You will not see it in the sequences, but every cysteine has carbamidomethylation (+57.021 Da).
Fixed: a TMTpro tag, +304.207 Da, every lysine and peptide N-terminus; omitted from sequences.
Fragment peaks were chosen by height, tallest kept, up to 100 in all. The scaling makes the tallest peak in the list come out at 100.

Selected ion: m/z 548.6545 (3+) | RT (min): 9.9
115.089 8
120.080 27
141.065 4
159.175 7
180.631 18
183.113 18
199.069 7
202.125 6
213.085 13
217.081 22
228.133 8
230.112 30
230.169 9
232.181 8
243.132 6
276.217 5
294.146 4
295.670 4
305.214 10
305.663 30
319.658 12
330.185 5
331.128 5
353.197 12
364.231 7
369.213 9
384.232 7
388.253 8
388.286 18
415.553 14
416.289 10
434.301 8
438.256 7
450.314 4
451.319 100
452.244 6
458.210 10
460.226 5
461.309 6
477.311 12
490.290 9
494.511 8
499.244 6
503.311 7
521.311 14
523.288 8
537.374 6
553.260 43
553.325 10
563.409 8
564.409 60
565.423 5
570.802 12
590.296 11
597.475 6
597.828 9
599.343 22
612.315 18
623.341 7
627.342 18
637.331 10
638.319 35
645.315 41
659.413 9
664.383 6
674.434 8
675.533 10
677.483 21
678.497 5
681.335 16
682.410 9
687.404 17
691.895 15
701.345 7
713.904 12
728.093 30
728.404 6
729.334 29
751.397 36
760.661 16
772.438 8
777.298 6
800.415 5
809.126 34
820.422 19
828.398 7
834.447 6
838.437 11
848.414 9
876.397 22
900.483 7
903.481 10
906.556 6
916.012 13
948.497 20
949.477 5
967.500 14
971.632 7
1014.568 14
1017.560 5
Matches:
- M(ox)ADLSELLK	99%
Chemical formula: C60[13C]14H128N12[15N]4O22S
Bond coverage: 8 of 8
Protein: Heme oxygenase 2 (HMOX2, P30519)
Organism: Homo sapiens
Measured neutral mass: 1642.942 Da
Residues the ladder does not order: none
Assigned peaks: 305.214 = intact tag, 434.301 = y1-NH3+, 451.319 = y1+, 452.244 = b1+, 523.288 = b2+, 564.409 = y2+, 638.319 = b3+, 677.483 = y3+, 687.404 = b4-CH4SO+, 751.397 = b4+, 820.422 = b5-H2O+, 838.437 = b5+, 949.477 = b6-H2O+

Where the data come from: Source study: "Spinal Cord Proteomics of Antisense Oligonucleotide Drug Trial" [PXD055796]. The biological material was derived from Homo sapiens. Sample conditions: run type: fraction series; material: spinal cord tissue; extract: high-pH reversed-phase peptide fraction; fraction: 06. Enzyme used for proteolysis: trypsin. Run on Orbitrap Astral, fragmented with HCD.